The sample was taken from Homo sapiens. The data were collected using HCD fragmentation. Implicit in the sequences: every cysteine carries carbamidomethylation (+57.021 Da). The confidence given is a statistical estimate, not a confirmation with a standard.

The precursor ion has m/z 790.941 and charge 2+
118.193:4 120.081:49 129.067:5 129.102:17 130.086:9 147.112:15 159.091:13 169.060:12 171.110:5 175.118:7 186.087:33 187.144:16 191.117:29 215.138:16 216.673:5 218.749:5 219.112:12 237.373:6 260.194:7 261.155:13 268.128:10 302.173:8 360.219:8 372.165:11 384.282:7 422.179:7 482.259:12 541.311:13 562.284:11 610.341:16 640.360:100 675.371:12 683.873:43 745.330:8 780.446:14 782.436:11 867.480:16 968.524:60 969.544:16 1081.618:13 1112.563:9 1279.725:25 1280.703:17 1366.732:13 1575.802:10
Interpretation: TLSPTITSGLHNIAR
Assignment confidence: very strong
Other candidates: n/a
Molecular formula: C68H117N21O22; Calculated monoisotopic mass: 1579.8682 Da; Explained intensity: 53%; Protein match: Protein transport protein Sec31A (SEC31A, O94979); Position in protein: 1161-1175; Taxon: Homo sapiens; Neutral mass: 1579.867 Da; Residues the ladder does not order: T1-L2, P4-T5, G9-L10, H11-A14
Annotation:
175.118	y1
187.144	a2
215.138	b2
302.173	b3
482.259	b5-H2O
541.311	y10++
610.341	y5
640.360	y12++
675.371	y13-NH3++
683.873	y13++
780.446	y7
782.436	precursor-NH3++
867.480	y8
968.524	y9
1081.618	y10
1279.725	y12
1366.732	y13